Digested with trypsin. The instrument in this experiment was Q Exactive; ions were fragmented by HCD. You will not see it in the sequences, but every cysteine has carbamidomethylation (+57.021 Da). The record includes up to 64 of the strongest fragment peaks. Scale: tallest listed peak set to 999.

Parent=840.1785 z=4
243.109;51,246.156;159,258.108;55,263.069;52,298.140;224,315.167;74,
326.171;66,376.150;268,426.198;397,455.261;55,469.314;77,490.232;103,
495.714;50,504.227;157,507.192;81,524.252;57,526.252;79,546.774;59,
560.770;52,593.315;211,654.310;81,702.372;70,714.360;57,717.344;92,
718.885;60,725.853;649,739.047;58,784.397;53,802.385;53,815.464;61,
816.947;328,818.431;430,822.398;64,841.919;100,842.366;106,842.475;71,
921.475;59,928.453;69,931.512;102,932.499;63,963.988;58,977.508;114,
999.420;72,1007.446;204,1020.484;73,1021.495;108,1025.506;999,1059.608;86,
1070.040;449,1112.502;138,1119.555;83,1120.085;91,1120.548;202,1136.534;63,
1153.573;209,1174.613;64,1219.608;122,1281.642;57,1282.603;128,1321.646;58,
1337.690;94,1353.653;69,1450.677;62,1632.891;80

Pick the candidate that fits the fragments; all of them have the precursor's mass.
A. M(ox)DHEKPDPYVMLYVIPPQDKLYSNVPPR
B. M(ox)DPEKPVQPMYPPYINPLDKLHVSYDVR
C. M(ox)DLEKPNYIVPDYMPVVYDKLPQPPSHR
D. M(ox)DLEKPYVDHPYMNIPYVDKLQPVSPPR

C

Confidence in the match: 90%
Ions assigned: 263.069 b2; 376.150 b3; 495.714 b8-NH3²⁺; 504.227 b8²⁺; 507.192 internal PDYM; 560.770 b9²⁺; 593.315 y5; 718.885 y12²⁺; 784.397 y20³⁺; 816.947 y14²⁺; 818.431 y7; 931.512 y8; 963.988 y16²⁺; 1007.446 b8; 1021.495 y17²⁺; 1059.608 y9; 1070.040 y18²⁺; 1119.555 y19²⁺; 1120.548 b9; 1174.613 y10; 1219.608 b10; 1337.690 y11; 1632.891 y14
Probable second peptide in the scan: DLPAEQPGSFLYDAR [z=2] - 246.156 y2; 326.171 b3; 526.252 b5; 654.310 b6; 928.453 y8; 1025.506 y9; 1282.603 y11